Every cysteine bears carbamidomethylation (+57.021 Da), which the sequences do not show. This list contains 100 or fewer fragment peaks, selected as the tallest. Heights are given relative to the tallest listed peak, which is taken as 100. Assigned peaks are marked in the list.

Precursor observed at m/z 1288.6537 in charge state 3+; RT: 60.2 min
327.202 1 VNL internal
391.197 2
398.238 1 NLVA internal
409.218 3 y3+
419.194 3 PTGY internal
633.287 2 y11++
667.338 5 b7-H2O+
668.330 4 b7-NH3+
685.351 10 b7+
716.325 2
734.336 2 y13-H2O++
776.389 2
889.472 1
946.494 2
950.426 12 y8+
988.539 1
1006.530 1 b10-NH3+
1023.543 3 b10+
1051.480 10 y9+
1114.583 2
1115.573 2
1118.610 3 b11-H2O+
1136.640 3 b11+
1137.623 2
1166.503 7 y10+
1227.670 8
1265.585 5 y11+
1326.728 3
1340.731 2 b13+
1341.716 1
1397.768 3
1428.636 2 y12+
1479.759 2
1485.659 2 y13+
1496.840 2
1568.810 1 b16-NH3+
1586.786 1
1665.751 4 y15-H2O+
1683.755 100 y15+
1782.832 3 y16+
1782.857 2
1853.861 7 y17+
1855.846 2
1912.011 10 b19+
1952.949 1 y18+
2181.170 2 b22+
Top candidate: EAVGTNLPLQLGFSTGVNLVAVPTGYVDTPNNTDFSR (confidence 90%)
Mods: none
Elemental formula: C171H267N45O57
Mass error: +0.4 ppm
Bonds covered: 15 of 36
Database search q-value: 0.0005
Residues whose order the peaks leave open: E1-L7, P8-Q10, G12-F13, S14-L19, P23-T24, P30-D34, F35-R37

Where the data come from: Protein cleavage by trypsin. The measurements were made on Q Exactive Plus.